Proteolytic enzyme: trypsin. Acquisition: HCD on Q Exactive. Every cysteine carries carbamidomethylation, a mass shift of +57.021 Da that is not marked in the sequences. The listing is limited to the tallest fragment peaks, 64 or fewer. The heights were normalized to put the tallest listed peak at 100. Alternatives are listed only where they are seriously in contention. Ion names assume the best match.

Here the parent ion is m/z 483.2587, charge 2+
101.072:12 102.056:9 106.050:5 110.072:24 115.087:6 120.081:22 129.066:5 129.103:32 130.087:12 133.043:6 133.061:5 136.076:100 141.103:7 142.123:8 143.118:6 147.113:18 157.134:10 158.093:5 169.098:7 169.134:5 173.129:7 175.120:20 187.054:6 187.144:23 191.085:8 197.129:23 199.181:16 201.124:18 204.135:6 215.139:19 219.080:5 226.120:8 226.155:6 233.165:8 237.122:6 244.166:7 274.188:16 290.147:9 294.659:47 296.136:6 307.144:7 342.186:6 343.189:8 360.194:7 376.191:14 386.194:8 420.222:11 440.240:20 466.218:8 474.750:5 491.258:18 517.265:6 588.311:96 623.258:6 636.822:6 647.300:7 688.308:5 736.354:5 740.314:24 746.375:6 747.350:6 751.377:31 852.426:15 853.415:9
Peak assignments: 175.120: y1, 420.222: y4, 491.258: y5, 588.311: y6, 294.659: y6++, 751.377: y7, 376.191: y7++, 852.426: y8, 215.139: b2, 158.093: y1-NH3, 197.129: b2-H2O, 360.194: b3-H2O, 187.144: a2, 474.750: parent-NH3++, 141.103: internal PA-CO, 169.098: internal PA, 136.076: Imm-Y
Top candidate: ITYPASTGR
Confidence in the match: confident
Mods: none; Elemental formula: C42H68N12O14; Monoisotopic mass: 964.4978 Da; Intensity explained: 50%; Bonds covered: 6 of 8; Measured neutral mass: 964.503 Da; Order not shown by the fragments: S6-G8